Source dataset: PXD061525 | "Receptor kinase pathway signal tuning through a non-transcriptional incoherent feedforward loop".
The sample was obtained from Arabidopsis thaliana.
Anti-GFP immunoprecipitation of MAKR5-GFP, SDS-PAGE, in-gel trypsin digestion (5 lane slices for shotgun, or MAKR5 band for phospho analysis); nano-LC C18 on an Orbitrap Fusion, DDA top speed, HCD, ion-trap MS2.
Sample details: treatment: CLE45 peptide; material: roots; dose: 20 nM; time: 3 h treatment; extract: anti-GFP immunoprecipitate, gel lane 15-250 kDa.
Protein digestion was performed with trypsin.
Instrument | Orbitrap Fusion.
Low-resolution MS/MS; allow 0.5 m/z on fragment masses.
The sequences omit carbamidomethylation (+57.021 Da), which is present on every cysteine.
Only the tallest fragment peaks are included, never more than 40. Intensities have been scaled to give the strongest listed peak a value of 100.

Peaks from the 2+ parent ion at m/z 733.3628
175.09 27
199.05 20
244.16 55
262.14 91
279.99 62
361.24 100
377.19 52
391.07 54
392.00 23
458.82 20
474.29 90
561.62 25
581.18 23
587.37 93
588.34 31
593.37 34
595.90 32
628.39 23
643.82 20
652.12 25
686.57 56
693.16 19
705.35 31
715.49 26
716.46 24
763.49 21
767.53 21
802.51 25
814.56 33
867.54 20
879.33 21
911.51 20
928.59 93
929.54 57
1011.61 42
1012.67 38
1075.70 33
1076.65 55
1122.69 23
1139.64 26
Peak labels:
175.09 y1 +R
262.14 y2 +S
361.24 y3 +V
474.29 y4 +I
587.37 y5 +L
686.57 y6 +V
814.56 y7 +Q
928.59 y8 +N
1075.70 y9 +M[Oxidation]
391.07 b3 +M[Oxidation]DQ
652.12 b5 +M[Oxidation]N
879.33 b7 +QV
244.16 y2-18
911.51 y8-17
588.34 y5 isotope
929.54 y8 isotope
Hits:
- M[Oxidation]DQM[Oxidation]NQVLIVSR: confident
Mods: oxidation on M1 and oxidation on M4
Error: +3.1 ppm
Matched intensity: 56%
Backbone bonds with an ion: 9 of 11
Neutral mass: 1464.711 Da
Residues whose order the peaks leave open: M1-Q3